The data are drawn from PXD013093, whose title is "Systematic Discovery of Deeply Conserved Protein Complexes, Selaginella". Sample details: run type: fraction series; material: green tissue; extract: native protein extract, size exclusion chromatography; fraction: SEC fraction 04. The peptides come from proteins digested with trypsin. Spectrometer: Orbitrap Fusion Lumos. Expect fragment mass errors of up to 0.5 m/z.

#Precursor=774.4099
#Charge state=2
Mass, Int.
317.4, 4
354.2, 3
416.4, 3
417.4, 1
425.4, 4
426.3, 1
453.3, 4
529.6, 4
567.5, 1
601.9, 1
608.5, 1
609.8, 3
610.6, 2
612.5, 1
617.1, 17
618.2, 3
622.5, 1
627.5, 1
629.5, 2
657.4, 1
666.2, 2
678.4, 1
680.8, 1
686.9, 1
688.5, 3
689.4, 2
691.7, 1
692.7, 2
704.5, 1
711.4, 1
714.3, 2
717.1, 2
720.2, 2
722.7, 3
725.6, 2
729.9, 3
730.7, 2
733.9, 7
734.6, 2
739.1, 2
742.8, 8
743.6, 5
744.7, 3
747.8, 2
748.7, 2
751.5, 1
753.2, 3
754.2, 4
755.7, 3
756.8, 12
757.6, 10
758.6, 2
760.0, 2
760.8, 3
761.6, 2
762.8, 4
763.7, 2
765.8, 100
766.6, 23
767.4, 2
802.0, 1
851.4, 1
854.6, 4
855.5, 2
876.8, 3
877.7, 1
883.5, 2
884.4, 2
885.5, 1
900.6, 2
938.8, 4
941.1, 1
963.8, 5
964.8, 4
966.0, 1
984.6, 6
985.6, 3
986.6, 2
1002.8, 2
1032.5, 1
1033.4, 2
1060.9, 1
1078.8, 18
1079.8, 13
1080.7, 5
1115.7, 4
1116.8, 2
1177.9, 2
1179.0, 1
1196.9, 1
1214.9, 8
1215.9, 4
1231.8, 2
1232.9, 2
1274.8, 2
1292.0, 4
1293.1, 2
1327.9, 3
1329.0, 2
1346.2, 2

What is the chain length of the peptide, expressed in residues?
Peptide length = 14 residues.

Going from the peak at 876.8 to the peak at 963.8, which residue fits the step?
Measured gap 87.0 versus residue mass 87.0: a match to serine (S).

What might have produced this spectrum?
QQNVDSM(ox)TVLVLGK
Match confidence: 0.99

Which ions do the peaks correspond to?
- 765.8: precursor-H2O++
- 1078.8: y(10)+
- 1079.8: y(10)+ isotope
- 1214.9: b(11)-NH3+
- 963.8: y(9)+
- 317.4: y(3)+
- 1292.0: y(12)+
- 1115.7: b(10)-NH3+
- 529.6: y(5)+
- 453.3: b(4)-NH3+
- 1215.9: b(11)-NH3+ isotope
- 964.8: y(9)+ isotope
- 876.8: y(8)+
- 354.2: b(3)-NH3+
- 416.4: y(4)+
- 1327.9: b(12)-NH3+
- 1293.1: y(12)+ isotope
- 1116.8: b(10)-NH3+ isotope
- 1274.8: y(12)-NH3+
- 1329.0: b(12)-NH3+ isotope
- 877.7: y(8)+ isotope

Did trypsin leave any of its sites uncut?
There are none.

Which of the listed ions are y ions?
y3, y4, y5, y8, y9, y10 and y12.

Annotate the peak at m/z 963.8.
m/z 963.8 = y(9)+; the last 9 residues (SMTVLVLGK), charge 1+.